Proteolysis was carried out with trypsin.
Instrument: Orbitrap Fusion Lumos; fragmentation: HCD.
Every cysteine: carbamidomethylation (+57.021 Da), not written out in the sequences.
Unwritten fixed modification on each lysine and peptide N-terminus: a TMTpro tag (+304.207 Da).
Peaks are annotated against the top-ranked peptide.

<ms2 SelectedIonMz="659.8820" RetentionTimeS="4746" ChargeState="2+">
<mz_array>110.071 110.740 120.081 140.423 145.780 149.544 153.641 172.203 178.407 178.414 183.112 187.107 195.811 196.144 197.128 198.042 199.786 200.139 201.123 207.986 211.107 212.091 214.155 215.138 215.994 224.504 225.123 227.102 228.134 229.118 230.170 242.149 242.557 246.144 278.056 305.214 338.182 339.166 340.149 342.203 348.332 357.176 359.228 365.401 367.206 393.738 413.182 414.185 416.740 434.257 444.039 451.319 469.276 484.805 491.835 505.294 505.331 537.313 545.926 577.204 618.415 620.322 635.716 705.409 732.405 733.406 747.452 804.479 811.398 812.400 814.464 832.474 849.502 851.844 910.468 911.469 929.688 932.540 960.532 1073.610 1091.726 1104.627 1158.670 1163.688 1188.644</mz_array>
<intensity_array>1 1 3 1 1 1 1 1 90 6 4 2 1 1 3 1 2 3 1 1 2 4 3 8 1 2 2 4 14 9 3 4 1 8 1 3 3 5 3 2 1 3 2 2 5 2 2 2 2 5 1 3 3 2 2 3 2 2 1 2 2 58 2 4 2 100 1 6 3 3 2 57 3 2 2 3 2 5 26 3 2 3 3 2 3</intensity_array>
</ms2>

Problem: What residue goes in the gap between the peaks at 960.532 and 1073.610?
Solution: The step is 113.078; leucine or isoleucine (L/I) has residue mass 113.084 and matches it.

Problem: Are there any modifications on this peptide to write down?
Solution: Negative.

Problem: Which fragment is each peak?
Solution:
- y(2), 246.144
- y(3), 359.228
- y(7), 814.464
- b(1), 434.257
- b(2), 505.294
- b(3), 620.322
- b(4), 733.406
- b(5), 832.474
- b(6), 960.532
- b(7), 1073.610
- y(2)-H2O, 228.134
- y(2)-NH3, 229.118
- y(3)-NH3, 342.203
- y(4)-H2O, 469.276
- a(4), 705.409
- a(5), 804.479
- a(6), 932.540
- QL-CO internal, 214.155
- QL internal, 242.149
- intact tag, 305.214

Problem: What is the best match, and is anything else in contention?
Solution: EADLVQLNL, probability 0.99

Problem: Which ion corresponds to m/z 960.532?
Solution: At m/z 960.532: b(6), corresponding to the first 6 residues (EADLVQ), charge 1+.

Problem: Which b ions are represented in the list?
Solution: b1, b2, b3, b4, b5, b6 and b7.

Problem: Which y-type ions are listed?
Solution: y2, y3 and y7.

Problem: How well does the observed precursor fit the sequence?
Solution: That is an error of +2.3 ppm, since the calculated m/z is 659.8805.